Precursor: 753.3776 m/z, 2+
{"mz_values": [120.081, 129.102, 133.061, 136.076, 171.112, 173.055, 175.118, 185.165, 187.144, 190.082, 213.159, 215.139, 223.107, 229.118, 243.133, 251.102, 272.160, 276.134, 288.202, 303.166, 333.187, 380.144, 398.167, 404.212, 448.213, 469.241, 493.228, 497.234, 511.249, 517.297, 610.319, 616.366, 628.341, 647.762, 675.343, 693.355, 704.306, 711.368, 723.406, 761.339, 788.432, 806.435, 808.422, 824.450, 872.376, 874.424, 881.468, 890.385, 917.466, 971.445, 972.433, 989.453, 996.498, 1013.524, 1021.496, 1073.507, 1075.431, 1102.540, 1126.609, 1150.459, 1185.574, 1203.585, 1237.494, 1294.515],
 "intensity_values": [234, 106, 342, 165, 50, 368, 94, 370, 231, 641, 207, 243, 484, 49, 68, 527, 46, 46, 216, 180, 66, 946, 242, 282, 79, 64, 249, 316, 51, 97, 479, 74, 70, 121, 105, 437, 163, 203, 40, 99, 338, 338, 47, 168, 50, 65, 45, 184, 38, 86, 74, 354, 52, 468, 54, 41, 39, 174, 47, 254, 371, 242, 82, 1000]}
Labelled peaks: 133.06: y1 | 136.08: imm. Y | 171.11: int(IG) | 173.06: y2-17 | 185.17: int(VI-28) | 187.14: int(IT-28) | 190.08: y2 | 213.16: int(VI) | 215.14: int(IT) | 223.11: a2 | 243.13: int(EL) | 251.10: b2 | 272.16: int(TIG) | 303.17: y3 | 380.14: b3 | 398.17: int(PDGQ) | 404.21: y4 | 493.23: b4 | 497.23: int(PDGQV) | 517.30: y5 | 610.32: int(PDGQVI) | 616.37: y6 | 872.38: b8-18 | 890.39: b8 | 971.45: b9-18 | 972.43: b9-17 | 989.45: b9 | 996.50: y10-17 | 1013.52: y10 | 1102.54: b10 | 1126.61: y11 | 1185.57: b11-18 | 1203.59: b11
Assignment: SYELPDGQVITIGN
Match confidence: 0.99
Mods: none
Chemical formula: C66H104N16O24
Mass error: -0.2 ppm
Bond coverage: 9 of 13
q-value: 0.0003
Peptide ends: one end was not made by the enzyme
Order not fixed by the main ion series: S1-Y2, P5-Q8

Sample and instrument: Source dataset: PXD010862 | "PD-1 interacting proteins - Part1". The sample analysed here came from Mus musculus. Experimental condition: material: CD4+ effector T cells; extract: Strep-Tactin affinity purification of PD-1 complexes. Protease: trypsin. Mass spectrometer: Orbitrap Fusion Lumos. Peaks come from MaxQuant's processed lists, in which most multiply charged fragments are given as 1+.